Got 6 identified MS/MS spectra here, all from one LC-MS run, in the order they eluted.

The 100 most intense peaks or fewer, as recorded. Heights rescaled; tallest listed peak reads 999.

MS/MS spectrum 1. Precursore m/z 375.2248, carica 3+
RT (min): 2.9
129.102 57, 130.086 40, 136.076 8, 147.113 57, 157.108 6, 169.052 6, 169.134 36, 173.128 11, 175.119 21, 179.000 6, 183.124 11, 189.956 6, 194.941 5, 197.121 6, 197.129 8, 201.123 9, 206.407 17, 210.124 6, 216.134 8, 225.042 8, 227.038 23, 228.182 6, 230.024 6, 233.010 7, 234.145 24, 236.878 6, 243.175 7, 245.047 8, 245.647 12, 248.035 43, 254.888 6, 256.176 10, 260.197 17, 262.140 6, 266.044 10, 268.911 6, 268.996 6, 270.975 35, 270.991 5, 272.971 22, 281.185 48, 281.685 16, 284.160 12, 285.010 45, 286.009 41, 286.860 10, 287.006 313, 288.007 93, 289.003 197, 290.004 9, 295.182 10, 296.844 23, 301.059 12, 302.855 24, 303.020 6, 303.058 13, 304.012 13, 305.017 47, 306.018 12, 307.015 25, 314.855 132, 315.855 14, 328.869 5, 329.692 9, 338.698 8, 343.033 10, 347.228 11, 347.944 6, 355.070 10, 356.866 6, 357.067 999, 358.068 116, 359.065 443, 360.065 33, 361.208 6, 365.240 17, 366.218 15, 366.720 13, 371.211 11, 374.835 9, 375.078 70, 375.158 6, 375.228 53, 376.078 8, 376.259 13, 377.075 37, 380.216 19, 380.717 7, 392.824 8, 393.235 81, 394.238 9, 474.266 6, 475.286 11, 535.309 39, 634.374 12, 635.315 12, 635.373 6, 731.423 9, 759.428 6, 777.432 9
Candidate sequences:
- RVHPVSTLSK, probability 90%
Mods: none
Molecular formula: C49H86N16O14
Calculated monoisotopic mass: 1122.6509 Da
Ion assignments: 147.113 y1 | 234.145 y2 | 347.228 y3 | 535.309 y5 | 634.374 y6 | 731.423 y7 | 366.218 y7^2+ | 256.176 b2 | 393.235 b3 | 197.121 b3^2+ | 245.647 b4^2+ | 295.182 b5^2+ | 338.698 b6^2+ | 777.432 b7 | 129.102 y1-H2O | 130.086 y1-NH3 | 216.134 y2-H2O | 329.692 b6-H2O^2+ | 759.428 b7-H2O | 380.216 b7-H2O^2+ | 228.182 a2 | 365.240 a3 | 366.720 y7^2+ 13C | 380.717 b7-H2O^2+ 13C | 394.238 b3 13C | 635.373 y6 13C

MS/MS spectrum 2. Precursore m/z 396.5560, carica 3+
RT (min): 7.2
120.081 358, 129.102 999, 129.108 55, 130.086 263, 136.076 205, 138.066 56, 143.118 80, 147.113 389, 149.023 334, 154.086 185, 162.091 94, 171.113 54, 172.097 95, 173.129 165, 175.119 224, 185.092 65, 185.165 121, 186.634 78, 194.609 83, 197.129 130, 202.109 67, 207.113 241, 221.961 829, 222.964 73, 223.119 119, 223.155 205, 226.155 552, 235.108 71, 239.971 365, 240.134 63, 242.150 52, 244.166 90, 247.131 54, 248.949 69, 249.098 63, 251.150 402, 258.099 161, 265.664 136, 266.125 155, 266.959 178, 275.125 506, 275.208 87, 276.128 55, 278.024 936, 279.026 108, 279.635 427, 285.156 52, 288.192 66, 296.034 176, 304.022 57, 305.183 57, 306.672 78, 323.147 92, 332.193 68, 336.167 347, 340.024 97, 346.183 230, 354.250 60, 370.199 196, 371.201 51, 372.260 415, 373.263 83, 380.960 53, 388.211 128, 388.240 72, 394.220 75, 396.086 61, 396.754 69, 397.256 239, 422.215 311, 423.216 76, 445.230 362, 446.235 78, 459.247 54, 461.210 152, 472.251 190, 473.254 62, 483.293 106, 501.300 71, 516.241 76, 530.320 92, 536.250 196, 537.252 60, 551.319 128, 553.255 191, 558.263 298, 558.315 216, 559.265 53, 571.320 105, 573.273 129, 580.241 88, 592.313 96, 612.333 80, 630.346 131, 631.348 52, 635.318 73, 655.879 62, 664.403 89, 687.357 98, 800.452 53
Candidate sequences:
- HHLGLEEPKK, probability 99%
Mods: none
Molecular formula: C53H86N16O15
Calculated monoisotopic mass: 1186.6459 Da
Ion assignments: 147.113 y1 | 275.208 y2 | 372.260 y3 | 186.634 y3^2+ | 501.300 y4 | 630.346 y5 | 800.452 y7 | 305.183 y8^3+ | 275.125 b2 | 138.066 b2^2+ | 388.211 b3 | 194.609 b3^2+ | 445.230 b4 | 223.119 b4^2+ | 558.315 b5 | 687.357 b6 | 129.102 y1-H2O | 130.086 y1-NH3 | 354.250 y3-H2O | 483.293 y4-H2O | 242.150 y4-H2O^2+ | 612.333 y5-H2O | 306.672 y5-H2O^2+ | 370.199 b3-H2O | 247.131 a2 | 530.320 a5 | 276.128 b2 13C | 371.201 b3-H2O 13C | 373.263 y3 13C | 446.235 b4 13C | 631.348 y5 13C

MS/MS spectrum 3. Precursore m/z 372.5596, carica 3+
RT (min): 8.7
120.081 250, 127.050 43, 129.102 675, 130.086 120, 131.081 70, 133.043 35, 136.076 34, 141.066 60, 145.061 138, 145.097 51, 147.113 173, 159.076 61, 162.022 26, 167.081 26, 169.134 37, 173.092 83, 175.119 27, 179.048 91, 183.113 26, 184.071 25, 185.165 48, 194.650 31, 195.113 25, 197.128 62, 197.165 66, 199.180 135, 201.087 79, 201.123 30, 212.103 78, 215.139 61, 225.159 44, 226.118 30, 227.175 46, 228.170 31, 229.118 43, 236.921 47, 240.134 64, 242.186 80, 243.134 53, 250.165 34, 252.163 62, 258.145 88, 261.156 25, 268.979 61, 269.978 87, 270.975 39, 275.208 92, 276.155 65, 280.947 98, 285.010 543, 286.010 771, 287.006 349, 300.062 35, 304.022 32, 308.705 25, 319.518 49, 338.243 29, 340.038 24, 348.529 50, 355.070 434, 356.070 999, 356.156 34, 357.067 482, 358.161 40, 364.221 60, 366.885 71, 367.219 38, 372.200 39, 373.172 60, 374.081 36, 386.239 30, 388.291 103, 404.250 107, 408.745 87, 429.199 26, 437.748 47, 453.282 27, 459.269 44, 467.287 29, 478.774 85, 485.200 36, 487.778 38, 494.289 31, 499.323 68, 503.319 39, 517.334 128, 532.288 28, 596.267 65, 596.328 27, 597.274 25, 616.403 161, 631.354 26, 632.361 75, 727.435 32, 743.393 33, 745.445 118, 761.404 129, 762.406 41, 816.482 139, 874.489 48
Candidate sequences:
- KLLEEVKEK, probability 90%
Mods: none
Molecular formula: C50H90N12O16
Calculated monoisotopic mass: 1114.6598 Da
Ion assignments: 147.113 y1 | 276.155 y2 | 404.250 y3 | 503.319 y4 | 252.163 y4^2+ | 632.361 y5 | 761.404 y6 | 874.489 y7 | 437.748 y7^2+ | 494.289 y8^2+ | 242.186 b2 | 129.102 y1-H2O | 130.086 y1-NH3 | 258.145 y2-H2O | 386.239 y3-H2O | 743.393 y6-H2O | 225.159 b2-NH3 | 338.243 b3-NH3 | 169.134 b3-H2O^2+ | 467.287 b4-NH3 | 596.328 b5-NH3 | 366.885 parent-NH3^3+ | 367.219 parent-NH3^3+ 13C | 762.406 y6 13C

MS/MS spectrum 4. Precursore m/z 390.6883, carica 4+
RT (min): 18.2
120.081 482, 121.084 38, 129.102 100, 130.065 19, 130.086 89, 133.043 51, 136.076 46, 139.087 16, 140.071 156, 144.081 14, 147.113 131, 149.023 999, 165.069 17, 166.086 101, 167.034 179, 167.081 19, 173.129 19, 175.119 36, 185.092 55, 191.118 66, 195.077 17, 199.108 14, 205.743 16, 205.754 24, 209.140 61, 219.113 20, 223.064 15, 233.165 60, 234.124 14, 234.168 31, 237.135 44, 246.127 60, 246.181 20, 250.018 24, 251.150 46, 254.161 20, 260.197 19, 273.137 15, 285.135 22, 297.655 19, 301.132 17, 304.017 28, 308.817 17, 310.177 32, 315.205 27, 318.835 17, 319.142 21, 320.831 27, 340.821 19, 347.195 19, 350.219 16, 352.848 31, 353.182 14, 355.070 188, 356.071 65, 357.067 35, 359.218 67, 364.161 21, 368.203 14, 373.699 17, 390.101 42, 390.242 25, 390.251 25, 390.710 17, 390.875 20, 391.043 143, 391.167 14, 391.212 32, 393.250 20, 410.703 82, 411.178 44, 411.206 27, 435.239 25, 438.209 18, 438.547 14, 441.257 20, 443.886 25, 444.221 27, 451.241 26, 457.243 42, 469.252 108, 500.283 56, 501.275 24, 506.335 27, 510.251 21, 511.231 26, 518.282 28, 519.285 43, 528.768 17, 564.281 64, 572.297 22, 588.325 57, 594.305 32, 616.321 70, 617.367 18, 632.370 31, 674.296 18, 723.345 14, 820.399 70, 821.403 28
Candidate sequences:
- ETC[Carbamidomethyl]LHVPEHFYK, probability 99%
Mods: carbamidomethylation on C3
Molecular formula: C71H102N18O20S
Calculated monoisotopic mass: 1558.7238 Da
Ion assignments: 147.113 y1 | 310.177 y2 | 457.243 y3 | 594.305 y4 | 297.655 y4^2+ | 723.345 y5 | 820.399 y6 | 410.703 y6^2+ | 528.768 y8^2+ | 352.848 y8^3+ | 443.886 y10^3+ | 129.102 y1-H2O | 130.086 y1-NH3 | 350.219 internal-LHV | 364.161 internal-PEH | 411.178 internal-C[Carbamidomethyl]LH | 510.251 internal-C[Carbamidomethyl]LHV | 511.231 internal-PEHF | 674.296 internal-PEHFY | 120.081 Imm-F | 133.043 Imm-C(cam) | 136.076 Imm-Y | 121.084 Imm-F 13C | 353.182 y8^3+ 13C | 411.206 y6^2+ 13C | 444.221 y10^3+ 13C | 821.403 y6 13C

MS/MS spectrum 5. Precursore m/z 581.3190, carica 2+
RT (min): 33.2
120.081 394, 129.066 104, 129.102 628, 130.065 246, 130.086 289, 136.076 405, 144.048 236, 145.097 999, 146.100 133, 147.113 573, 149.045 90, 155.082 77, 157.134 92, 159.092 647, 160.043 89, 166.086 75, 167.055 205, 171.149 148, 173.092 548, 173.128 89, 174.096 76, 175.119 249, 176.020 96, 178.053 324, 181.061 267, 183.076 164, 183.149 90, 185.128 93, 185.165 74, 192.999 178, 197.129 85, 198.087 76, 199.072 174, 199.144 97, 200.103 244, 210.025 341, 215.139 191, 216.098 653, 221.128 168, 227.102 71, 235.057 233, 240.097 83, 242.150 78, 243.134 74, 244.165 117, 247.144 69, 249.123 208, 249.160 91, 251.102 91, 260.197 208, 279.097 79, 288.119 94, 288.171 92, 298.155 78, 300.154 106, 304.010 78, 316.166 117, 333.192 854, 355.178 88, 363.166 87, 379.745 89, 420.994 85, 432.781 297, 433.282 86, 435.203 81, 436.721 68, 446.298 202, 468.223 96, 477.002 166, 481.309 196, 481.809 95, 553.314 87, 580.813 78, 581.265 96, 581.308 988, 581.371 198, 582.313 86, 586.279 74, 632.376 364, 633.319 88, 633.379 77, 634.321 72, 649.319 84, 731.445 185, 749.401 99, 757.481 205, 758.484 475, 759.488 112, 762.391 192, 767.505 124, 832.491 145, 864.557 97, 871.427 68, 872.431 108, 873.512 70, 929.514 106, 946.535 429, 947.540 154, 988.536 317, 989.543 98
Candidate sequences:
- SQNTVWSVIK, probability 99%
Mods: none
Molecular formula: C52H84N14O16
Calculated monoisotopic mass: 1160.6190 Da
Ion assignments: 147.113 y1 | 260.197 y2 | 446.298 y4 | 632.376 y5 | 731.445 y6 | 832.491 y7 | 946.535 y8 | 216.098 b2 | 129.102 y1-H2O | 130.086 y1-NH3 | 929.514 y8-NH3 | 198.087 b2-H2O | 199.072 b2-NH3 | 159.092 Imm-W | 633.379 y5 13C | 947.540 y8 13C

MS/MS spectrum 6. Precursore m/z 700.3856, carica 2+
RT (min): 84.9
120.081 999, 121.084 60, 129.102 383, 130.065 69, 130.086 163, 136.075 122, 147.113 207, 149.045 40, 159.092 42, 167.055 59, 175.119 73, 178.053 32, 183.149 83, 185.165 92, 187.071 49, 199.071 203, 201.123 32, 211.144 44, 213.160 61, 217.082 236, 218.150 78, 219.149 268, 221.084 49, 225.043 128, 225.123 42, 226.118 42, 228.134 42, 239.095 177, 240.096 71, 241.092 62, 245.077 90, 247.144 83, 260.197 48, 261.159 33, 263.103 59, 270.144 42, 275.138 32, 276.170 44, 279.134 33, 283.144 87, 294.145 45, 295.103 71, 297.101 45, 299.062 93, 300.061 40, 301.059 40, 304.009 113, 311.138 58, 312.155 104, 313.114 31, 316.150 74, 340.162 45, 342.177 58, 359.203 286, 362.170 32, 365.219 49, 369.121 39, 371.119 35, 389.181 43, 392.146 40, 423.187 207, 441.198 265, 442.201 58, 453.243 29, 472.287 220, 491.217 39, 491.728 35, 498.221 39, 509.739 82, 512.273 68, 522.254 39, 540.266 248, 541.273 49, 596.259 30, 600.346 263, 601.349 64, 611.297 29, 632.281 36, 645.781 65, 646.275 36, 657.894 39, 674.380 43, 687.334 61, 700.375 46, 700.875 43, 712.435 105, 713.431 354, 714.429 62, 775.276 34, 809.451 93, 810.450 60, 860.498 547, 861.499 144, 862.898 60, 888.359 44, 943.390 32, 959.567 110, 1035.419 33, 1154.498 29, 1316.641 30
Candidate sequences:
- [Gln->pyro-Glu]-QLSEVFIQLPSR, probability 99%
Mods: cyclisation to pyroglutamate on the N-terminus
Molecular formula: C64H102N16O19
Calculated monoisotopic mass: 1398.7507 Da
Ion assignments: 175.119 y1 | 359.203 y3 | 472.287 y4 | 600.346 y5 | 713.431 y6 | 860.498 y7 | 959.567 y8 | 225.123 b2 | 312.155 b3 | 441.198 b4 | 540.266 b5 | 687.334 b6 | 342.177 y3-NH3 | 294.145 b3-H2O | 423.187 b4-H2O | 522.254 b5-H2O | 512.273 a5 | 183.149 internal-LP-CO | 199.071 internal-SE-H2O | 201.123 internal-LS | 211.144 internal-LP | 217.082 internal-SE | 219.149 internal-VF-CO | 247.144 internal-VF | 261.159 internal-FI | 316.150 internal-SEV | 120.081 Imm-F | 121.084 Imm-F 13C | 442.201 b4 13C | 541.273 b5 13C | 601.349 y5 13C | 714.429 y6 13C | 861.499 y7 13C

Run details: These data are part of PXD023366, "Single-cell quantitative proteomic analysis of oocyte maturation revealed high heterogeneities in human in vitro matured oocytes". Species of origin: Homo sapiens. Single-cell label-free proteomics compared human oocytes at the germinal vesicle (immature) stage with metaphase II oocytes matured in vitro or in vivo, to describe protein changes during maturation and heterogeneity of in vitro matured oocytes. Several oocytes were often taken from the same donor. Sample conditions: material: oocyte (single cell); time: germinal vesicle stage; treatment: none (immature). The protease here was trypsin. Instrument used: Q Exactive HF. Fragmentation used: HCD.